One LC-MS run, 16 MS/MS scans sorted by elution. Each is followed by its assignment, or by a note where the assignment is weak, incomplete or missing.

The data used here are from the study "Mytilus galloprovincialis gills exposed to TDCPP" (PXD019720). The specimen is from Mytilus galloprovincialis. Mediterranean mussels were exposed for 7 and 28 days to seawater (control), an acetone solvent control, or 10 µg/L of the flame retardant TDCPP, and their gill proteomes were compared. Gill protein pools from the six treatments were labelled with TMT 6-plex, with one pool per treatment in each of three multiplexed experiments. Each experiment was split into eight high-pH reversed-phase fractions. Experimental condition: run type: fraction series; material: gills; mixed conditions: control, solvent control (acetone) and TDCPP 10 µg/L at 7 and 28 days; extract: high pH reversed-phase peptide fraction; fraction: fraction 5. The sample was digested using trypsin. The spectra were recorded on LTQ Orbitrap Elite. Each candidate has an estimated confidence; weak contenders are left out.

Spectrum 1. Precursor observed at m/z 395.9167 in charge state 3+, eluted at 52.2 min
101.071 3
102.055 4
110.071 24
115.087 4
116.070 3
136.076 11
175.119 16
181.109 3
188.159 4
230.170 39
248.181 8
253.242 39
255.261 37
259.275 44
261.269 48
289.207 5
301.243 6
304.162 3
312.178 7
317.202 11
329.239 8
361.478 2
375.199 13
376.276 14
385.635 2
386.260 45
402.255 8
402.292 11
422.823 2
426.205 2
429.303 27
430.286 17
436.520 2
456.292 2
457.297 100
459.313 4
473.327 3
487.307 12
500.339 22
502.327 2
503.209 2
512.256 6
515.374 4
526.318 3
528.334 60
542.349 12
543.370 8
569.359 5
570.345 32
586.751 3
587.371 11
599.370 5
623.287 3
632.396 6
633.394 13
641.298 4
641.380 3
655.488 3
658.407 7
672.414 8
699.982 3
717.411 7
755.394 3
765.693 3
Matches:
1) [TMT6plex]-VGAAAQT[Dehydrated]K[TMT6plex]	90%
Interpreted peaks: 101.071 immonium Q, 230.170 tag ion, 301.243 a(1), 329.239 b(1), 376.276 y(1), 386.260 b(2), 429.303 a(3), 457.297 b(3), 459.313 y(2), 500.339 a(4), 528.334 b(4), 569.359 y(3)-H2O, 570.345 y(3)-NH3, 587.371 y(3), 599.370 b(5), 641.380 y(4)-NH3, 658.407 y(4)

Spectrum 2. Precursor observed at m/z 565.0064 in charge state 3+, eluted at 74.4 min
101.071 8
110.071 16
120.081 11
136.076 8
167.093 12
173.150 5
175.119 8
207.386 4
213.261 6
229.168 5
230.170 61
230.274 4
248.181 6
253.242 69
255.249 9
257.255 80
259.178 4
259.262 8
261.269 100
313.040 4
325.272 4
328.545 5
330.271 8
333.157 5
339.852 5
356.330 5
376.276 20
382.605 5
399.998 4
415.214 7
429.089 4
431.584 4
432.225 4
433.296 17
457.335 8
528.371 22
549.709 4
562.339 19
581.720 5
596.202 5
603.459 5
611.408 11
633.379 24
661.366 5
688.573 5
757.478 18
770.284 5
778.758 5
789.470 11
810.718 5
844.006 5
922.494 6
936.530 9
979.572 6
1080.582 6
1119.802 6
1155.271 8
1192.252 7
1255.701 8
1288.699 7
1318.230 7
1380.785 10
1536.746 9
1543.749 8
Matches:
1) K[TMT6plex]VATQFGVAEGK[TMT6plex]	80%
2) [TMT6plex]-KVATQFGVAEGK[TMT6plex]	15%
Too few site-determining ions to place the modification firmly.
Interpreted peaks (best match): 101.071 immonium Q, 120.081 immonium F, 229.168 b(2)++, 230.170 tag ion, 330.271 a(1), 333.157 internal-QFG, 376.276 y(1), 432.225 internal-QFGV, 433.296 y(2), 457.335 b(2), 528.371 b(3), 562.339 y(3), 611.408 b(4)-H2O, 633.379 y(4), 757.478 b(5), 789.470 y(6), 936.530 y(7)

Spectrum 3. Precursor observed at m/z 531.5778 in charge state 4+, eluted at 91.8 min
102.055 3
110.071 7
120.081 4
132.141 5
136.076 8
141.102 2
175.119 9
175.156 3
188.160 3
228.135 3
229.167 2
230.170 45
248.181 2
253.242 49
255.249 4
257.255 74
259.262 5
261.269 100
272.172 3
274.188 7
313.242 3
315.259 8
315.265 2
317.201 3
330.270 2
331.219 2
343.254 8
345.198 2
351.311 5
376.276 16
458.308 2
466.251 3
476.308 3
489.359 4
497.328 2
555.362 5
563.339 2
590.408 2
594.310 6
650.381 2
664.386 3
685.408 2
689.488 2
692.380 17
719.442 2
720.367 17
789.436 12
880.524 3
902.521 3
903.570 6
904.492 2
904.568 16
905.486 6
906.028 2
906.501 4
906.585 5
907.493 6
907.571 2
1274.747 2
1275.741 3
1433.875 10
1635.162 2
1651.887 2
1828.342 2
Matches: none found

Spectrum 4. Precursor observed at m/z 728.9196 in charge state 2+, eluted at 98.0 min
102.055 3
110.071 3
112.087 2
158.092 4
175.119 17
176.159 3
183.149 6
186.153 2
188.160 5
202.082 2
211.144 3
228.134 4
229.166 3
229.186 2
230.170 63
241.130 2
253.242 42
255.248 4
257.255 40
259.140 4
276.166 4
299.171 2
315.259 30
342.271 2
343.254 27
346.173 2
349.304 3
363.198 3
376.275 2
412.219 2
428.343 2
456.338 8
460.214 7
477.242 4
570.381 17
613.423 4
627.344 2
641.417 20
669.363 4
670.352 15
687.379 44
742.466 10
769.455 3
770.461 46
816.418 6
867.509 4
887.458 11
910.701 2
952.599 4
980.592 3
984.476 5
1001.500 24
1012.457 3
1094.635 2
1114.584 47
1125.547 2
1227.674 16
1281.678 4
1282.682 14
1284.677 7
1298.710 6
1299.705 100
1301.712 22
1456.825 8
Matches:
1) [TMT6plex]-IINAEPINSTR	75%
Interpreted peaks: 102.055 immonium E, 112.087 immonium R-NH3, 158.092 y(1)-NH3, 175.119 y(1), 183.149 internal-PI-CO, 202.082 internal-NS, 211.144 internal-PI, 228.134 internal-IN, 230.170 tag ion, 259.140 y(2)-NH3, 276.166 y(2), 299.171 internal-INA, 315.259 a(1), 343.254 b(1), 346.173 y(3)-NH3, 363.198 y(3), 412.219 internal-PINS, 428.343 a(2), 456.338 b(2), 460.214 y(4)-NH3, 477.242 y(4), 570.381 b(3), 613.423 a(4), 641.417 b(4), 669.363 y(6)-H2O, 670.352 y(6)-NH3, 687.379 y(6), 742.466 a(5), 770.461 b(5), 816.418 y(7), 867.509 b(6), 887.458 y(8), 952.599 a(7), 980.592 b(7), 984.476 y(9)-NH3, 1001.500 y(9), 1094.635 b(8), 1114.584 y(10), 1456.825 prec

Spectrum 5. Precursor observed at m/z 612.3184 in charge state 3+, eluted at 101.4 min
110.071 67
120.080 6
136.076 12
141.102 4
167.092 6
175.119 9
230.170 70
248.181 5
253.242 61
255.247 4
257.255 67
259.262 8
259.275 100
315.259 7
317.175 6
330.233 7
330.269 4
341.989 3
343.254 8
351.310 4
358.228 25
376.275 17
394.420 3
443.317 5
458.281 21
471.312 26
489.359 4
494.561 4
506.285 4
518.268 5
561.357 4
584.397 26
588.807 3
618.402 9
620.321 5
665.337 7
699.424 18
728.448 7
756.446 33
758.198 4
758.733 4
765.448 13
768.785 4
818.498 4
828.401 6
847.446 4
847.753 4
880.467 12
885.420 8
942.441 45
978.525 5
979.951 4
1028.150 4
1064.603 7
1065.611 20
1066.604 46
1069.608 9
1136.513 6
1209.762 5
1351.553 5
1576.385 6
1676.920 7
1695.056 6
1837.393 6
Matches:
1) [TMT6plex]-QLLN[Deamidated]GHGGYFNTQR	90%
Interpreted peaks: 110.071 immonium H, 120.080 immonium F, 136.076 immonium Y, 175.119 y(1), 230.170 tag ion, 330.233 a(1), 358.228 b(1), 443.317 a(2), 471.312 b(2), 518.268 y(4), 584.397 b(3), 665.337 y(5), 699.424 b(4), 728.448 a(5), 756.446 b(5), 828.401 y(6), 885.420 y(7), 942.441 y(8), 1136.513 y(10)

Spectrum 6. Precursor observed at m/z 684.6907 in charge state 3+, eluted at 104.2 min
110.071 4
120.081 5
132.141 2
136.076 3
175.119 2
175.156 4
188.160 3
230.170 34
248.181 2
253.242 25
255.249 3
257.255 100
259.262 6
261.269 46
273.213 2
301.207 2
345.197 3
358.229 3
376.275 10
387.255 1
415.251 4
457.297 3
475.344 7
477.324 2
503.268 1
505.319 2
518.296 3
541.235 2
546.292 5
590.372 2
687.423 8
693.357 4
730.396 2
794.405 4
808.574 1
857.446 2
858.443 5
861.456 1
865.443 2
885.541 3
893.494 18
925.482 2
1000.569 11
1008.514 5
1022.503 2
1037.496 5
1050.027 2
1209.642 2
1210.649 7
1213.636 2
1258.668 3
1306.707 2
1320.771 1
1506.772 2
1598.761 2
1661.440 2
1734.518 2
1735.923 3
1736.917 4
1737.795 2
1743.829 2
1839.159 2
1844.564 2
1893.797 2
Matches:
1) [TMT6plex]-ANMFTAGN[Deamidated]GDRPDVK[TMT6plex]	95%
Interpreted peaks: 120.081 immonium F, 230.170 tag ion, 273.213 a(1), 301.207 b(1), 376.275 y(1), 387.255 a(2), 415.251 b(2), 475.344 y(2), 518.296 a(3), 546.292 b(3), 590.372 y(3), 687.423 y(4), 693.357 b(4), 794.405 b(5), 865.443 b(6), 1037.496 b(8), 1258.668 y(10), 1506.772 y(12)

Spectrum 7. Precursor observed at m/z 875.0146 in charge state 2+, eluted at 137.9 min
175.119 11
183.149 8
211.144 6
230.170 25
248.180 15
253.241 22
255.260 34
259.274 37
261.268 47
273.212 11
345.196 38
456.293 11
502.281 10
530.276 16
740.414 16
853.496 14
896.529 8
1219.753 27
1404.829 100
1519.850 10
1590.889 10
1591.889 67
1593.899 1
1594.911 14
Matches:
1) [TMT6plex]-N[Deamidated]GQPLLVQNVPIAR	90%
Interpreted peaks: 175.119 y(1), 183.149 internal-PL-CO, 211.144 internal-PL, 230.170 tag ion, 345.196 b(1), 456.293 y(4), 502.281 a(3), 530.276 b(3), 740.414 b(5), 853.496 b(6), 896.529 y(8), 1219.753 y(11), 1404.829 y(13)

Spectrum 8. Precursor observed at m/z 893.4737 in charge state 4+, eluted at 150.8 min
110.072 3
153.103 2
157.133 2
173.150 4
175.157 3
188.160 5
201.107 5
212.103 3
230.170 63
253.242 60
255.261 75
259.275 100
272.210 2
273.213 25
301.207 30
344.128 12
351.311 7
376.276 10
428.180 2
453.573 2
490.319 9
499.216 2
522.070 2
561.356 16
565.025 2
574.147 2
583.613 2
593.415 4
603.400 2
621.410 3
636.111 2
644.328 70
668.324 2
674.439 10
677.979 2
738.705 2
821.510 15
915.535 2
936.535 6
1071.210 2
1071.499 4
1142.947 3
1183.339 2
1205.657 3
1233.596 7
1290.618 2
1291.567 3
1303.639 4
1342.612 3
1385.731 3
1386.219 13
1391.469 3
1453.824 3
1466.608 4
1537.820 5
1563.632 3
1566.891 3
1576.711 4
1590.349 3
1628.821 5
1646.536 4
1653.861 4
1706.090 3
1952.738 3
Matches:
1) [TMT6plex]-APMDPGSGEAFK[TMT6plex]DDQIC[Carbamidomethyl]K[TMT6plex]N[Deamidated]FLANK[TMT6plex]	90%
Interpreted peaks: 230.170 tag ion, 273.213 a(1), 301.207 b(1), 344.128 internal-PMD, 376.276 y(1), 428.180 internal-PGSGE, 490.319 y(2), 499.216 internal-PGSGEA, 561.356 y(3), 644.328 b(4), 674.439 y(4), 821.510 y(5), 936.535 y(6), 1071.499 b(9), 1453.824 y(8)

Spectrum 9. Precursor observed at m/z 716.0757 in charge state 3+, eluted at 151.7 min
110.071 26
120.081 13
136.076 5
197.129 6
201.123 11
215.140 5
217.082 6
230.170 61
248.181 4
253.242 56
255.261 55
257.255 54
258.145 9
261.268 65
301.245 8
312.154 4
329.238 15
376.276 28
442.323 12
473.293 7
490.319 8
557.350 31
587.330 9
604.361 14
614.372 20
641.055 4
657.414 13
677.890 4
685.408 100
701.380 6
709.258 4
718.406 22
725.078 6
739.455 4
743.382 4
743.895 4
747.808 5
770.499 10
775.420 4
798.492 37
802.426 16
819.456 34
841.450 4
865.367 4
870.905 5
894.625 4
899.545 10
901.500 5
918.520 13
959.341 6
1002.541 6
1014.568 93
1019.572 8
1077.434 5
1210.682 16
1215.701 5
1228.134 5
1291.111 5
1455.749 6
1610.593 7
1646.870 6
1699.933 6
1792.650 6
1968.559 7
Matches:
1) [TMT6plex]-VIN[Deamidated]GALTDITVTNNNK[TMT6plex]	99%
Interpreted peaks: 197.129 internal-LT-H2O, 201.123 internal-TV, 215.140 internal-LT, 217.082 internal-TD, 230.170 tag ion, 301.245 a(1), 329.238 b(1), 376.276 y(1), 442.323 b(2), 473.293 y(2)-NH3, 490.319 y(2), 557.350 b(3), 587.330 y(3)-NH3, 604.361 y(3), 614.372 b(4), 657.414 a(5), 685.408 b(5), 701.380 y(4)-NH3, 718.406 y(4), 770.499 a(6), 798.492 b(6), 802.426 y(5)-NH3, 819.456 y(5), 899.545 b(7), 901.500 y(6)-NH3, 918.520 y(6), 1002.541 y(7)-NH3, 1014.568 b(8), 1019.572 y(7), 1210.682 b(10)-H2O

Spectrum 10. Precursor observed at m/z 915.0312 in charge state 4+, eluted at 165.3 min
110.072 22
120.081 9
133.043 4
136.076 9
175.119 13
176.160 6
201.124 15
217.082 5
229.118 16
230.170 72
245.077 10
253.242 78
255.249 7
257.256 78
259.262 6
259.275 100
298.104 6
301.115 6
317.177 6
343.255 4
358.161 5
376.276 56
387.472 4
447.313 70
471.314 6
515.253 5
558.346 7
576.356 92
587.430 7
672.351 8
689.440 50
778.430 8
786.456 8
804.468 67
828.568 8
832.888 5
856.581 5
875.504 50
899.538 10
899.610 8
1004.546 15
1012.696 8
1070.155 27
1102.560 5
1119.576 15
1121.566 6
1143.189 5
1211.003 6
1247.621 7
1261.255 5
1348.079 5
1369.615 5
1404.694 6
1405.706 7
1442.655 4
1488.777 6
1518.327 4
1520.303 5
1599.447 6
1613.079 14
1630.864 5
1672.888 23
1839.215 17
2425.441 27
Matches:
1) [TMT6plex]-K[TMT6plex]LQAIK[TMT6plex]IEVQANDLGDLDEADIEAK[TMT6plex] via the M+1 peak	99%
Interpreted peaks: 201.124 internal-EV-CO, 217.082 internal-DE-CO, 229.118 internal-EV, 230.170 tag ion, 245.077 internal-DE, 301.115 internal-AND, 358.161 internal-LDE, 376.276 y(1), 447.313 y(2), 558.346 y(3)-H2O, 576.356 y(3), 587.430 b(1), 689.440 y(4), 786.456 y(5)-H2O, 804.468 y(5), 828.568 b(3), 875.504 y(6), 899.610 b(4), 1004.546 y(7), 1012.696 b(5), 1070.155 b(13)++, 1119.576 y(8), 1404.694 y(11), 1405.706 y(11) iso1, 1839.215 b(10)

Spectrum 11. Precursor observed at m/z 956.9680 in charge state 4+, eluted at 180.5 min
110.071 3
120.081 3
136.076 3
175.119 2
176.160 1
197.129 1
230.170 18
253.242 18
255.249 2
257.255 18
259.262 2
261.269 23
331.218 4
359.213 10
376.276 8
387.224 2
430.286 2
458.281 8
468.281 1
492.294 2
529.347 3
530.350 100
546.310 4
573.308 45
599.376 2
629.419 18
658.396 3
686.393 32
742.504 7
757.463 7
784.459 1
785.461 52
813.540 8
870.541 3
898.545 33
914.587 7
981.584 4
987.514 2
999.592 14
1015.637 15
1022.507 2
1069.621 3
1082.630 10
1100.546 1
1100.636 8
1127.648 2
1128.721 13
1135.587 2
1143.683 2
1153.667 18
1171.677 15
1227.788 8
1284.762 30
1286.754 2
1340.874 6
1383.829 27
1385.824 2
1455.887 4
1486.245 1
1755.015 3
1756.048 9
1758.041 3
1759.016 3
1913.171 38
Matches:
1) [TMT6plex]-TTNPQTNNPVYQASFNPQDNTQLC[Carbamidomethyl]VVGN[Deamidated]GIFR	55%
Interpreted peaks: 120.081 immonium F, 136.076 immonium Y, 175.119 y(1), 230.170 tag ion, 331.218 b(1), 492.294 y(4), 546.310 b(3), 1022.507 y(9), 1100.546 b(8), 1135.587 y(10)

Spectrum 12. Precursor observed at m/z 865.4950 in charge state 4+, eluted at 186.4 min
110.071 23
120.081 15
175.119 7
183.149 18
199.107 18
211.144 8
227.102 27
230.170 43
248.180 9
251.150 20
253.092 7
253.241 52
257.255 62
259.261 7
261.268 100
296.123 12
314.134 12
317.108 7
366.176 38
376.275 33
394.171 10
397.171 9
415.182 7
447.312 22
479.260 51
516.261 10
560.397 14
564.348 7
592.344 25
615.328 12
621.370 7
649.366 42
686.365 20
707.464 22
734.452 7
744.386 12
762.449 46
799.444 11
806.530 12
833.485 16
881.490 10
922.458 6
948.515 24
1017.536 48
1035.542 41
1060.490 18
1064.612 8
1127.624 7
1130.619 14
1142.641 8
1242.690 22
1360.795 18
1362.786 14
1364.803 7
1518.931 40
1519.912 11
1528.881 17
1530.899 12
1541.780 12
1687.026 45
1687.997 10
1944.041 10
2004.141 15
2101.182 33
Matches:
1) LHDLIGLADSIPLPESTPAPK[TMT6plex]EEVFLAK[TMT6plex]	99%
Interpreted peaks: 110.071 immonium H, 120.081 immonium F, 183.149 internal-IP-CO, 199.107 internal-TP, 211.144 internal-IP, 227.102 internal-PE, 230.170 tag ion, 251.150 b(2), 253.092 internal-HD, 296.123 internal-PES-H2O, 314.134 internal-PES, 366.176 b(3), 376.275 y(1), 415.182 internal-PEST, 447.312 y(2), 479.260 b(4), 560.397 y(3), 564.348 a(5), 592.344 b(5), 621.370 a(6), 649.366 b(6), 707.464 y(4), 734.452 a(7), 762.449 b(7), 806.530 y(5), 833.485 b(8), 881.490 internal-PAPK[TMT6plex]EE, 948.515 b(9), 1017.536 b(10)-H2O, 1035.542 b(10), 1064.612 y(7), 1130.619 b(11)-H2O, 1518.931 y(9), 1687.026 y(11), 2004.141 y(14), 2101.182 y(15)

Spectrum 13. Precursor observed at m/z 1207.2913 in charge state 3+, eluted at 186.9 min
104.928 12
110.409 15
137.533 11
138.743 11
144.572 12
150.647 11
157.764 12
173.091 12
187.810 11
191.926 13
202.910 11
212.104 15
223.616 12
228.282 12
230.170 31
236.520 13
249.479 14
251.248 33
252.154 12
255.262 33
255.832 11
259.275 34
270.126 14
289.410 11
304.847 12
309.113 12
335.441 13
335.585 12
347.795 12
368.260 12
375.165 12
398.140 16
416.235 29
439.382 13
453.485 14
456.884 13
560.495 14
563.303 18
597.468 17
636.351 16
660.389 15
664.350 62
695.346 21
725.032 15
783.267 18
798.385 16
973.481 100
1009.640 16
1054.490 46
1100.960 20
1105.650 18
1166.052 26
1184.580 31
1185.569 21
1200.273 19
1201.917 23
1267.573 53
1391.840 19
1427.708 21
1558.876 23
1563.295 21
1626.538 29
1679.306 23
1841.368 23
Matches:
1) [TMT6plex]-ADFTPPDPNYIPVPEK[TMT6plex]LPDFPDQSAAYR via the M+1 peak	90%
Interpreted peaks: 230.170 tag ion, 375.165 internal-PNY, 416.235 b(2), 563.303 b(3), 636.351 a(4), 664.350 b(4), 695.346 y(6), 973.481 b(7), 1054.490 y(9), 1184.580 b(9)

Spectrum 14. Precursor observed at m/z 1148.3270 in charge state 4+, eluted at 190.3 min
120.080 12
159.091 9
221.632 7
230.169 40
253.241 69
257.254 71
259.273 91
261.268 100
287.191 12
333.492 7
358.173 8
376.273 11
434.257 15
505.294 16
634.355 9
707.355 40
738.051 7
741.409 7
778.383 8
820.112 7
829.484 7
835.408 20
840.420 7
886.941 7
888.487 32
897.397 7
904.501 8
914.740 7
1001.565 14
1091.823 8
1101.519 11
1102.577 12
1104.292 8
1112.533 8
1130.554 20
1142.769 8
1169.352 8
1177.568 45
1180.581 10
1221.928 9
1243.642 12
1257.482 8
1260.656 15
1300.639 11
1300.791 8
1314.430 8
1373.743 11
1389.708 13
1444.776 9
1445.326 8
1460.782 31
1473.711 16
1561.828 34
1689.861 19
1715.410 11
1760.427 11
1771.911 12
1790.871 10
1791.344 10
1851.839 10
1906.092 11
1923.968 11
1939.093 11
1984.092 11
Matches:
1) [TMT6plex]-GFASDAGINDLVFRDYETWGVGSN[Deamidated]VQTSLINENREEK[TMT6plex]	55%
2) [TMT6plex]-GFASDAGINDLVFRDYETWGVGSNVQTSLINENREEK[TMT6plex] via the M+1 peak	25%
3) [TMT6plex]-GFASDAGINDLVFRDYETWGVGSNVQ[Deamidated]TSLINENREEK[TMT6plex]	10%
The 1 Da shift has two readings: isotope or deamidation.
Interpreted peaks (best match): 120.080 immonium F, 159.091 immonium W, 230.169 tag ion, 287.191 b(1), 376.273 y(1), 434.257 b(2), 505.294 b(3), 634.355 y(3), 707.355 b(5), 778.383 b(6), 835.408 b(7), 904.501 y(5), 1102.577 y(18)++, 1130.554 y(7)-NH3, 1177.568 b(10), 1243.642 y(8)-NH3, 1260.656 y(8), 1300.639 b(22)++, 1373.743 y(9), 1389.708 b(12), 1460.782 y(10), 1561.828 y(11), 1689.861 y(12), 1771.911 y(13)-NH3, 1790.871 b(15)-NH3

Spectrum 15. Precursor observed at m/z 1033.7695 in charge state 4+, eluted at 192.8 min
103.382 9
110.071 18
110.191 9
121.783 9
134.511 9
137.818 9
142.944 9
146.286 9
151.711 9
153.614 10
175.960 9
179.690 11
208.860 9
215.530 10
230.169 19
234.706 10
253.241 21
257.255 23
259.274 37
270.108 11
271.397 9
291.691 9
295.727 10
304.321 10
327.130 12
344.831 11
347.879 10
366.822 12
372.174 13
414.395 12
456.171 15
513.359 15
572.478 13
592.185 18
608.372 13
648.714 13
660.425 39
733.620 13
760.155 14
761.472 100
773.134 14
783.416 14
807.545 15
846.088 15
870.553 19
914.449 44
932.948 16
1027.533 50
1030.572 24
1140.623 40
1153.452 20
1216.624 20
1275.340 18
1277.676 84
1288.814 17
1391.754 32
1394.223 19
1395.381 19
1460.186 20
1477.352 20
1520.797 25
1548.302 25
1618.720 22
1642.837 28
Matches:
1) [TMT6plex]-IGLFTPGDGETGTLPTTLDDEDHEIHLISYSTTSLR via the M+1 peak	90%
Interpreted peaks: 110.071 immonium H, 230.169 tag ion, 270.108 internal-PGD, 327.130 internal-PGDG, 456.171 internal-PGDGE, 513.359 b(3), 660.425 b(4), 761.472 b(5), 914.449 y(8), 1027.533 y(9), 1030.572 b(8), 1140.623 y(10), 1216.624 b(10), 1277.676 y(11)

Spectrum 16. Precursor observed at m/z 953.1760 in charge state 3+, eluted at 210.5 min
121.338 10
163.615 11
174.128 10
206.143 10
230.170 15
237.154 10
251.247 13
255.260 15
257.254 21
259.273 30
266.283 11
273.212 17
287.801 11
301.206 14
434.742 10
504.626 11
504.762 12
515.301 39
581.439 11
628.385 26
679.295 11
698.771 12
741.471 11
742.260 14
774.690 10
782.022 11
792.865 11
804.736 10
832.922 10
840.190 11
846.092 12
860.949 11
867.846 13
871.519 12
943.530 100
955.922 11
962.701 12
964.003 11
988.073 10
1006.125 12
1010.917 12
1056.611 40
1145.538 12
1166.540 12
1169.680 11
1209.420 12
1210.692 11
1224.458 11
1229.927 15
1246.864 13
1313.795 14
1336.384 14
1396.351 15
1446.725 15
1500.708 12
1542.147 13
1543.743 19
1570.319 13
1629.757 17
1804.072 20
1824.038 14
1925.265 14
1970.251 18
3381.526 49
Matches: unknown